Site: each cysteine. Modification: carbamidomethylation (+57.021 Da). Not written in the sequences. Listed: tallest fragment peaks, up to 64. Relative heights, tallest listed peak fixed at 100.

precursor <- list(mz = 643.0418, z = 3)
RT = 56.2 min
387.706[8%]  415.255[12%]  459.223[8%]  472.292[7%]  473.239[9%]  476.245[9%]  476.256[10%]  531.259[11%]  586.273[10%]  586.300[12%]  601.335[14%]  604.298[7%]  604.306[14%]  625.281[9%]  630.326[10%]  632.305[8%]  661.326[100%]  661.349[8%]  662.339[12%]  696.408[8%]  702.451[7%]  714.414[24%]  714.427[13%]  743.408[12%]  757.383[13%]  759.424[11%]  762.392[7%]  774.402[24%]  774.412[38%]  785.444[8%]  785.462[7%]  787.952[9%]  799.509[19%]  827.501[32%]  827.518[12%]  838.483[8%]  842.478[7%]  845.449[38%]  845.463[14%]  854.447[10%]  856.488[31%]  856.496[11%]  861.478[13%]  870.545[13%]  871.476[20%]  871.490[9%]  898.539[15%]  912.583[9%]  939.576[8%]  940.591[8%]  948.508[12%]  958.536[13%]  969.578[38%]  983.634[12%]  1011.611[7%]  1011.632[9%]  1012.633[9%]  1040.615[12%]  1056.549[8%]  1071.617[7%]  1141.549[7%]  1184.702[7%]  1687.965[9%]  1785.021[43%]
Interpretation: AAPLFDKLIIAIGQNSQK - 0.99
Elemental formula: C88H147N23O25; Calculated monoisotopic mass: 1926.0938 Da; Share of listed intensity explained: 48%; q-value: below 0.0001; Protein match: Phosphopantetheine adenylyltransferase (coaD, A0A3M7TEE4); Residues: 24-41; Taxon: Chryseobacterium nematophagum; Measured neutral mass: 1926.104 Da; Residues whose order the peaks leave open: D6-K7, N15-K18
Peak assignments: 387.706 -> y7^2, 459.223 -> y4-NH3, 473.239 -> internal PLFD, 476.245 -> y4, 586.300 -> y5-H2O, 601.335 -> internal PLFDK, 604.306 -> y5, 661.326 -> y6, 714.414 -> y13^2, 743.408 -> b7, 757.383 -> y7-NH3, 774.412 -> y7, 787.952 -> y14^2, 838.483 -> b8-H2O, 845.449 -> y8, 856.496 -> b8, 958.536 -> y9, 969.578 -> b9, 1071.617 -> y10, 1184.702 -> y11, 1687.965 -> y15, 1785.021 -> y16

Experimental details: Sample from Chryseobacterium nematophagum. The digestion used trypsin. Acquired on timsTOF HT.